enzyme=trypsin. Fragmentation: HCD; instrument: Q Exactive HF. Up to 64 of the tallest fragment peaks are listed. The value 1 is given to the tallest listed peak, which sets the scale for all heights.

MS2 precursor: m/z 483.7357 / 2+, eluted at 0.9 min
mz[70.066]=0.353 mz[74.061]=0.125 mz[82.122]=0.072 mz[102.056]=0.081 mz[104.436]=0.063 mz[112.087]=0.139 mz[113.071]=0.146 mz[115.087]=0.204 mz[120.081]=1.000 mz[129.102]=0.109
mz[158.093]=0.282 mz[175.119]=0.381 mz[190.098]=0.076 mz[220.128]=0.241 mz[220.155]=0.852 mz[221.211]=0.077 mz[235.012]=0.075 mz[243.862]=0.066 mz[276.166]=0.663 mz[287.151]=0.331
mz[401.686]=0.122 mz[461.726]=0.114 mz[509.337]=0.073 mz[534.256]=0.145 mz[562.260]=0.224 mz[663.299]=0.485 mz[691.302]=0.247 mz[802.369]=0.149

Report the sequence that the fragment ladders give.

Precursor m/z 483.7357, charge 2+, neutral mass 965.457 Da.

y series, C-terminal residue first, counted from water plus a proton (19.018):
y1 175.119: +156.101 = R
y2 276.166: +101.047 = T
y4 534.256: +258.090 = a mass that would fit E + E
y5 663.299: +129.043 = E
From the last y ion to the whole peptide (MH+): 303.17 = a gap (could be F + R, in either order)

Here is the b series, read from the N-terminus and starting from a proton (1.007):
b? 562.260: +561.253 = a stretch of undetermined residues
b? 691.302: +129.042 = E
The whole peptide (MH+ - H2O) lies 257.15 above the last b ion, matching a gap (could be E + K, or R + T, in either order)

b 562.260 plus y 534.256 differs from the neutral mass plus two protons by 129.04 = E

Putting the steps together: [303.17]EEETR. This is not a full sequence.

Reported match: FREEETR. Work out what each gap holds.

303.17 = FR (calculated 303.170)
Calculated mass 965.457 Da; observed 965.457 Da.

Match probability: 0.99
What each peak is: 74.06: imm T | 102.06: imm E | 112.09: imm R-NH3 | 120.08: imm F | 158.09: y1-NH3 | 175.12: y1 | 276.17: y2 | 287.15: b2-NH3 | 401.69: y6-NH3 2+ | 534.26: y4 | 562.26: b4 | 663.30: y5 | 691.30: b5 | 802.37: y6-NH3